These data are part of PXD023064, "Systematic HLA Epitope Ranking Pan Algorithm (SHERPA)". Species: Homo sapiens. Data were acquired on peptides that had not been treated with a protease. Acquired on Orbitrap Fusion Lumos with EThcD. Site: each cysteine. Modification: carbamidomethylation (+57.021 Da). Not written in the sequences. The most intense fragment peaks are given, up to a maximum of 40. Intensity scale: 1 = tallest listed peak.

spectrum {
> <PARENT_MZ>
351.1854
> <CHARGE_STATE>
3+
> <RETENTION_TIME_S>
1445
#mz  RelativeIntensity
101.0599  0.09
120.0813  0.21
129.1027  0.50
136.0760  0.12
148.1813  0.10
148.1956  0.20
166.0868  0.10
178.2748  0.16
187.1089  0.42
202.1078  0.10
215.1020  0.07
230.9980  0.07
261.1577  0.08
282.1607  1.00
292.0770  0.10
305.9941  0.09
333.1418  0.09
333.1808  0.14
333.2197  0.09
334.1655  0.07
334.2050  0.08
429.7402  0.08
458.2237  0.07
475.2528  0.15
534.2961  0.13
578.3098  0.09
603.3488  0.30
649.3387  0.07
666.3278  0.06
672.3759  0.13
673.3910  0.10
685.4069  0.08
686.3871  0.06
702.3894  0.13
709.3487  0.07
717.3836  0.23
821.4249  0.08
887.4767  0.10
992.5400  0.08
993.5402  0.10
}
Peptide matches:
* DVKDKNSVF (almost certain)
Modifications: none; Molecular formula: C46H74N12O16; Mass error: -0.2 ppm; Bond coverage: 6 of 8; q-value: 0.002; Taxon: Homo sapiens; Measured neutral mass: 1050.534 Da; Order taken from the database: D1-V2, S7-V8
Peaks accounted for: imm(F) = 120.0813; y1 = 166.0868; a2 = 187.1089; b2 = 215.1020; b4 = 458.2237; c4 = 475.2528; z5 = 578.3098; c5 = 603.3488; y6 = 709.3487; c6 = 717.3836; z7 = 821.4249